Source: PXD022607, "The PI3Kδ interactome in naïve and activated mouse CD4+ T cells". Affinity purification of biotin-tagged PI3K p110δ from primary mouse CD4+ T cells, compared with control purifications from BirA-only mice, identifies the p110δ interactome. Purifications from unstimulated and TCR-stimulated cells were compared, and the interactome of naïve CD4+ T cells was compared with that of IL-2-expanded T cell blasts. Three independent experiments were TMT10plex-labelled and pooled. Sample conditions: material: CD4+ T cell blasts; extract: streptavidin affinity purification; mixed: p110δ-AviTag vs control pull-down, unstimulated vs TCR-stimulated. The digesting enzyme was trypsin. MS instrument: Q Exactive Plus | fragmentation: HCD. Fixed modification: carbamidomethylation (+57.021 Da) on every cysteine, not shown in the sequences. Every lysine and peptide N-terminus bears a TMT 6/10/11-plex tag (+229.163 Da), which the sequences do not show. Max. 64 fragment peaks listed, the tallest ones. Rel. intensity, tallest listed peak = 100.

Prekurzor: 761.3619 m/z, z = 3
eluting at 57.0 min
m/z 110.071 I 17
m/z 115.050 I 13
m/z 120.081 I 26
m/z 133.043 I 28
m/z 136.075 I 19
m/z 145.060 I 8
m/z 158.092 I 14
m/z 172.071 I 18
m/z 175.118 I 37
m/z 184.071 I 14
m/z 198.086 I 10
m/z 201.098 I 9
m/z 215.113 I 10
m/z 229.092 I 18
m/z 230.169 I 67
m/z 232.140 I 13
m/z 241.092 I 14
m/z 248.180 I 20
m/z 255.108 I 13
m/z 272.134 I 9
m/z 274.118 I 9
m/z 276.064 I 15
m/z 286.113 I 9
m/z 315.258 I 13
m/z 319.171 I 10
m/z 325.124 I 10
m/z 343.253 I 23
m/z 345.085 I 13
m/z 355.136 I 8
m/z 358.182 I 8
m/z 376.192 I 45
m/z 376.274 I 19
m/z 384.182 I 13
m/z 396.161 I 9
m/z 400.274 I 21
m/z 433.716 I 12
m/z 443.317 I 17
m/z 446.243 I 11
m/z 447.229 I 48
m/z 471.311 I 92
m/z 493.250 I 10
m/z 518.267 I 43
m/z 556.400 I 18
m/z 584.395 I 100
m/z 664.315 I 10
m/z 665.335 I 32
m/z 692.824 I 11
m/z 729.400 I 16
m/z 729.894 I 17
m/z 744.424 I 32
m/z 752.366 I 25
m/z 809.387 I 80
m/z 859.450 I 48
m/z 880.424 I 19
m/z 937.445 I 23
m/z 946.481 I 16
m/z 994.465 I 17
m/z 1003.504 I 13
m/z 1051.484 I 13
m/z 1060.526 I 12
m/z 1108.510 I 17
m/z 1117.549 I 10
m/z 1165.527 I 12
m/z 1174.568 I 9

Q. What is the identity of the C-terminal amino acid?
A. The residue is arginine (R).

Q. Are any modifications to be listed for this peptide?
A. No modifications to list.

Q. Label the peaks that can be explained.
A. 175.118 [y1] | 232.140 [y2] | 319.171 [y3] | 376.192 [y4] | 447.229 [y5] | 518.267 [y6] | 665.335 [y7] | 752.366 [y8] | 809.387 [y9] | 880.424 [y10] | 937.445 [y11] | 994.465 [y12] | 1051.484 [y13] | 1108.510 [y14] | 1165.527 [y15] | 343.253 [b1] | 400.274 [b2] | 471.311 [b3] | 584.395 [b4] | 744.424 [b5] | 859.450 [b6] | 946.481 [b7] | 1003.504 [b8] | 1060.526 [b9] | 1117.549 [b10] | 1174.568 [b11] | 158.092 [y1-NH3] | 215.113 [y2-NH3] | 358.182 [y4-H2O] | 315.258 [a1] | 443.317 [a3] | 556.400 [a4] | 115.050 [int GG] | 145.060 [int SG] | 172.071 [int GGG] | 229.092 [int GGGG] | 276.064 [int CD] | 120.081 [imm(F)] | 133.043 [imm(C(cam))] | 230.169 [intact tag]

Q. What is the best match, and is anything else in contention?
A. LGAICDSGGGGGGGGAGSFAAGSGR
Probability correct: 0.99
Competing matches: none

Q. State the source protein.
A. Polycomb protein EED (Eed, A0A5F8MPX8), residues 12 to 36.

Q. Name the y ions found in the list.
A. y1, y2, y3, y4, y5, y6, y7, y8, y9, y10, y11, y12, y13, y14 and y15.

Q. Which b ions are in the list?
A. b1, b2, b3, b4, b5, b6, b7, b8, b9, b10 and b11.